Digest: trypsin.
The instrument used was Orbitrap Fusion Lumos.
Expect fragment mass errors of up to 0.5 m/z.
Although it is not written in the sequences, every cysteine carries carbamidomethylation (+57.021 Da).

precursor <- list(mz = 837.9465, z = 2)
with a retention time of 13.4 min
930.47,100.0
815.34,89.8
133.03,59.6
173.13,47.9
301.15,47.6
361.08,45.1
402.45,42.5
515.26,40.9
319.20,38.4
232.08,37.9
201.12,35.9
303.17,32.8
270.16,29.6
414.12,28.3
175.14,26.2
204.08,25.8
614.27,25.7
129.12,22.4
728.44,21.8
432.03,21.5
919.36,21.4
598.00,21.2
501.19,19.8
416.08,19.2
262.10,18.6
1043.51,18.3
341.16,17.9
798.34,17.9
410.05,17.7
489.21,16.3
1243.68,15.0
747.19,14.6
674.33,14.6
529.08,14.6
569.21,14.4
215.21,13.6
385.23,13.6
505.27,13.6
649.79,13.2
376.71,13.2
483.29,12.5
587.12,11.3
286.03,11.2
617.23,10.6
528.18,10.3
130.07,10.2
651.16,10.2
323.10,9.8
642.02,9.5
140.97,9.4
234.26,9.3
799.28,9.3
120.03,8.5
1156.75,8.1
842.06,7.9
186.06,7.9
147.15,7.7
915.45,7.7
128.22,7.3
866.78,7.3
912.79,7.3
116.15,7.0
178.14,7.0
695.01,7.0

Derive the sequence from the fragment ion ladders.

The precursor's neutral mass is 1673.878 Da, given m/z 837.9465 and charge 2+.

Start at 19.018 (water plus a proton) and follow the y series from the C-terminus:
y1 175.14: +156.12 = R
y2 303.17: +128.03 = K/Q
y4 515.26: +212.09 = tentatively D + P, or L/I + V, order unknown
y6 728.44: +213.18 = tentatively G + R, or N + V, order unknown
y7 815.34: +86.90 = S
y8 930.47: +115.13 = D
y10 1156.75: +226.28 = tentatively E + P, or L/I + L/I, order unknown
y11 1243.68: +86.93 = S
Delta (MH+ - last y): 431.21 = unidentified residues

b series read N-terminus first; origin at a proton (1.007):
b2 201.12: +200.11 = tentatively A + E, or L/I + S, or T + V, order unknown
b3 361.08: +159.96 = C(+57.02)
b4 432.03: +70.95 = A

These steps get as far as [gap 200.11]CAS[gap 226.28]DS[gap 213.18][gap 212.09](K/Q)R, leaving the gaps open.

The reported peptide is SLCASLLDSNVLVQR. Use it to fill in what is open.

200.11: SL, 200.116 by calculation
226.28: LL, 226.168 by calculation
213.18: NV, 213.111 by calculation
212.09: LV, 212.152 by calculation
The peptide's calculated mass is 1673.877 Da.

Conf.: very strong
Labelled peaks: a2 173.13, y1 175.14, b2 201.12, y2-NH3 286.03, y2 303.17, b3 361.08, y3-NH3 385.23, b4-H2O 414.12, b4 432.03, b5-H2O 501.19, y4 515.26, b6-H2O 614.27, y6 728.44, y7 815.34, y8 930.47, y9 or b10-H2O 1043.51, y10 1156.75, y11 1243.68